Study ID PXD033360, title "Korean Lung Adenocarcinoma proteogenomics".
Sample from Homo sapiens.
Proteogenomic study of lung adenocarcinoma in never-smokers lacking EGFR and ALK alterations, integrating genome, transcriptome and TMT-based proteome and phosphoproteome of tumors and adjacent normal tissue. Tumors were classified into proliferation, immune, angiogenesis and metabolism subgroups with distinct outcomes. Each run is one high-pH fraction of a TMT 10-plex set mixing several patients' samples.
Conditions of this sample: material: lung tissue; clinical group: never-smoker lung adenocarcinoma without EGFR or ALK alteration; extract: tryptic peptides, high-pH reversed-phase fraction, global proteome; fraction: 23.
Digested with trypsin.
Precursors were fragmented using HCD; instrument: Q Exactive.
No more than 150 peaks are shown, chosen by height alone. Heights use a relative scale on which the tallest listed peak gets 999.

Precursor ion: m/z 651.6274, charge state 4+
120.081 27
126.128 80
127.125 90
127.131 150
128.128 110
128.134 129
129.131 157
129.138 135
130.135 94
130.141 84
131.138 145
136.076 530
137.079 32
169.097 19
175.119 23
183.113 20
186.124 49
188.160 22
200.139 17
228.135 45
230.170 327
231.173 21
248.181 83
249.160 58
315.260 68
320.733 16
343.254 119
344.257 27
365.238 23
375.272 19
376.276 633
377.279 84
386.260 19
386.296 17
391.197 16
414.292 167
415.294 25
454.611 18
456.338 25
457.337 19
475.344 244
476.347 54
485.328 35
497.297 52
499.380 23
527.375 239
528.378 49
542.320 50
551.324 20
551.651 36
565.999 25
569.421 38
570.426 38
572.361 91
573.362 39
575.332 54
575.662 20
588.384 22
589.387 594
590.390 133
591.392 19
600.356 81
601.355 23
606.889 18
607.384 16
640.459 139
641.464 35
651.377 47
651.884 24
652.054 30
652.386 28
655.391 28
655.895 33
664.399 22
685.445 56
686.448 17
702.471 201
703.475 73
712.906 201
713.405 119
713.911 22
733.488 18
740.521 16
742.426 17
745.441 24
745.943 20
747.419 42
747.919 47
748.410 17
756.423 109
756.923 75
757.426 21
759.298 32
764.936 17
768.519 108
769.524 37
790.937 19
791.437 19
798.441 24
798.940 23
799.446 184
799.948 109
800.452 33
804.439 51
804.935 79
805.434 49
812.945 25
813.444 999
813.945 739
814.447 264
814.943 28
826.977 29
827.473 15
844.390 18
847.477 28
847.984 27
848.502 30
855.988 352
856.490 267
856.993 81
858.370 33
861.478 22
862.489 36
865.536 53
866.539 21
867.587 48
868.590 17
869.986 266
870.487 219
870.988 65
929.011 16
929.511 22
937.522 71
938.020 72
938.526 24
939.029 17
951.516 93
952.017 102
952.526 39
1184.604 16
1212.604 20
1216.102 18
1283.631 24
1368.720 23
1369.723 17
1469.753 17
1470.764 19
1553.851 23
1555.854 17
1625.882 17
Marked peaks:
y1	376.276
y2	475.344
y3	589.387
y4	702.471
y5	865.536
b1	343.254
b2	414.292
b3	527.375
b4	640.459
b5	768.519
b6	867.587
b10++	655.391
b11++	712.906
b12++	756.423
b13	1625.882
b13++	813.444
b14++	869.986
b15++	951.516
y2-H2O	457.337
y3-NH3	572.361
y4-NH3	685.445
y5-NH3	848.502
b12-H2O++	747.419
b13-H2O++	804.439
b13-NH3++	804.935
b14-NH3++	861.478
a1	315.260
a2	386.296
a3	499.380
a5	740.521
int(QV-CO)	200.139
int(QV)	228.135
int(NLY)	391.197
immonium Y	136.076
cleaved tag	230.170
reporter	126.128
reporter	127.125
reporter	127.131
reporter	128.128
reporter	128.134
reporter	129.131
reporter	129.138
reporter	130.135
reporter	130.141
reporter	131.138
immonium Y isotope	137.079
cleaved tag isotope	231.173
b1 isotope	344.257
y1 isotope	377.279
b2 isotope	415.294
y2 isotope	476.347
b3 isotope	528.378
y3-NH3 isotope	573.362
y3 isotope	590.390
y3 2nd isotope	591.392
b4 isotope	641.464
b10++ isotope	655.895
y4-NH3 isotope	686.448
y4 isotope	703.475
b11++ isotope	713.405
b11++ 2nd isotope	713.911
b12-H2O++ isotope	747.919
b12++ isotope	756.923
b12++ 2nd isotope	757.426
b5 isotope	769.524
b13-NH3++ isotope	805.434
b13++ isotope	813.945
b13++ 2nd isotope	814.447
b13++ 3rd isotope	814.943
y5 isotope	866.539
b6 isotope	868.590
b14++ isotope	870.487
b14++ 2nd isotope	870.988
b15++ isotope	952.017
b15++ 2nd isotope	952.526
First choice: [TMT6plex]-LAILQVGNRDDSNLYINVK[TMT6plex] (prob. 99%)
PTMs: a TMT 6/10/11-plex tag on the N-terminus and a TMT 6/10/11-plex tag on K19; Molecular formula: C110[13C]8H197N29[15N]2O34; Theoretical neutral mass: 2602.4848 Da; Mass error: -1.7 ppm; Intensity explained: 76%; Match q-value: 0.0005; Residues the ladder does not order: G7-D10